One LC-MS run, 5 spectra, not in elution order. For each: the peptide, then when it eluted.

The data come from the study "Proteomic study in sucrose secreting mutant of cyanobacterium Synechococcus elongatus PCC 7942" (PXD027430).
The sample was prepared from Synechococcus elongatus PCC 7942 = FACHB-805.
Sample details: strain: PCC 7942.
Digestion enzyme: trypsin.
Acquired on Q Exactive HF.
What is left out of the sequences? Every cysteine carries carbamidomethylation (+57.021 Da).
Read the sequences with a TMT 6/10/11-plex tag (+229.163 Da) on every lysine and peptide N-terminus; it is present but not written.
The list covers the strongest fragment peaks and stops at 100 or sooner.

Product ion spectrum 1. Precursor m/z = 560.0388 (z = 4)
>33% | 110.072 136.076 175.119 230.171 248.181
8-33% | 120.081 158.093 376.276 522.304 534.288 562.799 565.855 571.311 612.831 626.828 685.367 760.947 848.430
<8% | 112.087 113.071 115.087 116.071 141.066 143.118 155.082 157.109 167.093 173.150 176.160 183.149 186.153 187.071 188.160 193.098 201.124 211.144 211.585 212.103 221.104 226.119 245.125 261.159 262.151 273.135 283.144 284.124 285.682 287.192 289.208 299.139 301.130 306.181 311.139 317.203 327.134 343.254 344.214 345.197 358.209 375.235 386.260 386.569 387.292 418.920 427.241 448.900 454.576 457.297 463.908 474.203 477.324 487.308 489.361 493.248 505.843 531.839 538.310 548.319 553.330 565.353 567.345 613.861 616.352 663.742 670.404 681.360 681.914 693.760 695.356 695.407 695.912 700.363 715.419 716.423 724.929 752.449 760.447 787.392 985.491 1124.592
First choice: SPRPGEVDGQHYYFLSR (secure)
Fragment ions: 175.119 -> y1, 262.151 -> y2, 375.235 -> y3, 522.304 -> y4, 685.367 -> y5, 848.430 -> y6, 985.491 -> y7, 493.248 -> y7²⁺, 317.203 -> b1, 285.682 -> b3²⁺, 427.241 -> b6²⁺, 534.288 -> b8²⁺, 1124.592 -> b9, 562.799 -> b9²⁺, 626.828 -> b10²⁺, 695.356 -> b11²⁺, 463.908 -> b11³⁺, 157.109 -> y1-H2O, 158.093 -> y1-NH3, 245.125 -> y2-NH3, 358.209 -> y3-NH3, 553.330 -> b3-NH3, 289.208 -> a1, 386.260 -> a2, 155.082 -> internal PG, 187.071 -> internal GE, 201.124 -> internal LS, 261.159 -> internal FL, 273.135 -> internal HY-CO, 283.144 -> internal YF-CO, 284.124 -> internal PGE, 299.139 -> internal YY-CO, 301.130 -> internal HY, 311.139 -> internal YF, 327.134 -> internal YY, 474.203 -> internal YYF, 110.072 -> imm(H), 112.087 -> imm(R-NH3), 120.081 -> imm(F), 136.076 -> imm(Y), 230.171 -> intact tag
RT (min): 37.8

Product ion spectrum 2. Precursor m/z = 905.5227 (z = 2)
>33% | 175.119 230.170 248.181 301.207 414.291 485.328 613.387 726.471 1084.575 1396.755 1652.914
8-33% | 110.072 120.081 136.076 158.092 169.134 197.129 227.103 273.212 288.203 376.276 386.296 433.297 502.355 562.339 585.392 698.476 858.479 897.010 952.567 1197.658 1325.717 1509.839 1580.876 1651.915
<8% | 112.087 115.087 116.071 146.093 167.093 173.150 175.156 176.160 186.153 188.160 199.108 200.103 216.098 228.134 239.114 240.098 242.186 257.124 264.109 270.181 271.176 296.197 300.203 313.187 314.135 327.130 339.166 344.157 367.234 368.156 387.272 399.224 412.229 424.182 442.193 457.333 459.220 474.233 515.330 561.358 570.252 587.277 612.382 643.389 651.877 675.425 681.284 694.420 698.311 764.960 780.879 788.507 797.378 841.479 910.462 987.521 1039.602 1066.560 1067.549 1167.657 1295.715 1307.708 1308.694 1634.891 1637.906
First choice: ALAQLPESQQQVLR (secure)
Fragment ions: 175.119 -> y1, 288.203 -> y2, 387.272 -> y3, 515.330 -> y4, 643.389 -> y5, 858.479 -> y7, 987.521 -> y8, 1084.575 -> y9, 1197.658 -> y10, 1325.717 -> y11, 1396.755 -> y12, 1509.839 -> y13, 301.207 -> b1, 414.291 -> b2, 485.328 -> b3, 613.387 -> b4, 726.471 -> b5, 952.567 -> b7, 1039.602 -> b8, 1167.657 -> b9, 1295.715 -> b10, 158.092 -> y1-NH3, 271.176 -> y2-NH3, 1066.560 -> y9-H2O, 1067.549 -> y9-NH3, 1307.708 -> y11-H2O, 1308.694 -> y11-NH3, 273.212 -> a1, 386.296 -> a2, 457.333 -> a3, 585.392 -> a4, 698.476 -> a5, 897.010 -> p-NH3²⁺, 199.108 -> internal PE-CO, 200.103 -> internal AQ, 216.098 -> internal SQ, 227.103 -> internal PE, 228.134 -> internal QV, 257.124 -> internal QQ, 313.187 -> internal LAQ, 314.135 -> internal PES, 344.157 -> internal SQQ, 442.193 -> internal PESQ, 570.252 -> internal PESQQ, 698.311 -> internal PESQQQ, 112.087 -> imm(R-NH3), 230.170 -> intact tag
RT (min): 52.2

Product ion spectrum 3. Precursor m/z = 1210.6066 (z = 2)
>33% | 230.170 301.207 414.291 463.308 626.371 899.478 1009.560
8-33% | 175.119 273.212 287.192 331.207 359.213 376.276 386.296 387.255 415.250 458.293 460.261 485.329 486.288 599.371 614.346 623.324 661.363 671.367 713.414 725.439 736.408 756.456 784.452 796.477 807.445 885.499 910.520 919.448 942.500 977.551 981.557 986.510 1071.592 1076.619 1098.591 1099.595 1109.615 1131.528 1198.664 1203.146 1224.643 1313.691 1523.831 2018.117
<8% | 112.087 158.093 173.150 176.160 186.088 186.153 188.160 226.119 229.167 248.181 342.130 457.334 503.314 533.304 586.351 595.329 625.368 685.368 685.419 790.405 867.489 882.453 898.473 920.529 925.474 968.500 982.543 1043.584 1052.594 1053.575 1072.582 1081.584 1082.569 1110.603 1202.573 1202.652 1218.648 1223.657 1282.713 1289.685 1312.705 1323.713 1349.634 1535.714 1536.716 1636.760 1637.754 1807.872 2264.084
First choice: GQAQGLTWFAPDEEQGLTSR (secure)
Fragment ions: 175.119 -> y1, 533.304 -> y5, 661.363 -> y6, 790.405 -> y7, 919.448 -> y8, 1131.528 -> y10, 1202.573 -> y11, 1349.634 -> y12, 1535.714 -> y13, 1636.760 -> y14, 287.192 -> b1, 415.250 -> b2, 486.288 -> b3, 614.346 -> b4, 671.367 -> b5, 784.452 -> b6, 885.499 -> b7, 1218.648 -> b9, 1289.685 -> b10, 158.093 -> y1-NH3, 867.489 -> b7-H2O, 1053.575 -> b8-H2O, 387.255 -> a2, 458.293 -> a3, 586.351 -> a4, 756.456 -> a6, 342.130 -> internal PDE, 112.087 -> imm(R-NH3), 230.170 -> intact tag, 1536.716 -> y13 iso1, 1637.754 -> y14 iso1
RT (min): 71.4

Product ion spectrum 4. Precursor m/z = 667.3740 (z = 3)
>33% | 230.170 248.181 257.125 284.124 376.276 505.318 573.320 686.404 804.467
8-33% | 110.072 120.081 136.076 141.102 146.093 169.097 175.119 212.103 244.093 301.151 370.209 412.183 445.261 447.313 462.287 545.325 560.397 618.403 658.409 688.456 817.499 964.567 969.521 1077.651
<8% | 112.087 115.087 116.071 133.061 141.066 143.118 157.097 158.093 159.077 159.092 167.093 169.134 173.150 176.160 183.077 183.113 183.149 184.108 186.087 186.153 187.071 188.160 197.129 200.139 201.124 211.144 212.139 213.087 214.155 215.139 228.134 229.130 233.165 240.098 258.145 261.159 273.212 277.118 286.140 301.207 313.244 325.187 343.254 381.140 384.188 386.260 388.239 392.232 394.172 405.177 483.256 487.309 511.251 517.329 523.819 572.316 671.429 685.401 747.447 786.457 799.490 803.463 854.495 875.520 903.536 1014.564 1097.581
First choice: ASGQIPADQVGELEK (secure)
Fragment ions: 376.276 -> y1, 505.318 -> y2, 618.403 -> y3, 747.447 -> y4, 804.467 -> y5, 903.536 -> y6, 301.207 -> b1, 388.239 -> b2, 445.261 -> b3, 573.320 -> b4, 686.404 -> b5, 854.495 -> b7, 969.521 -> b8, 1097.581 -> b9, 487.309 -> y2-H2O, 786.457 -> y5-H2O, 1014.564 -> y7-NH3, 273.212 -> a1, 545.325 -> a4, 658.409 -> a5, 284.124 -> internal PAD, 286.140 -> internal VGE, 412.183 -> internal PADQ, 511.251 -> internal PADQV, 230.170 -> intact tag
RT (min): 50.5

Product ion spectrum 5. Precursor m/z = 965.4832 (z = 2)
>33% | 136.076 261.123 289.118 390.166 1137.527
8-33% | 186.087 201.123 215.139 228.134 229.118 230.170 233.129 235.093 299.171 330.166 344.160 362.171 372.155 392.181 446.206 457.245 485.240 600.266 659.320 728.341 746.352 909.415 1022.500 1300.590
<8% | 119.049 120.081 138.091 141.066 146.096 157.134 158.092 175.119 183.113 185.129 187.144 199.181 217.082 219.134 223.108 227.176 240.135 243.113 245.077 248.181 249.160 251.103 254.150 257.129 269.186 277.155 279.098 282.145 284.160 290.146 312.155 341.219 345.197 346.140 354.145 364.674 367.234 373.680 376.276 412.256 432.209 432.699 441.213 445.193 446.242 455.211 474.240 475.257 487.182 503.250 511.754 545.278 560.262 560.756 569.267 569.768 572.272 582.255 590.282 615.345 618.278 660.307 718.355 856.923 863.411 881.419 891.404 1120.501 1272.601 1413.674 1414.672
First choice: DEANSYIDYLINALS (secure)
Fragment ions: 219.134 -> y2, 345.197 -> b1, 474.240 -> b2, 545.278 -> b3, 659.320 -> b4, 746.352 -> b5, 909.415 -> b6, 1022.500 -> b7, 1137.527 -> b8, 1300.590 -> b9, 1413.674 -> b10, 201.123 -> y2-H2O, 728.341 -> b5-H2O, 891.404 -> b6-H2O, 1120.501 -> b8-NH3, 446.242 -> a2, 718.355 -> a5, 881.419 -> a6, 1272.601 -> a9, 299.171 -> internal INA, 341.219 -> internal LIN, 392.181 -> internal YID, 412.256 -> internal LINA, 136.076 -> imm(Y), 230.170 -> intact tag, 1414.672 -> b10 iso1
RT (min): 124.6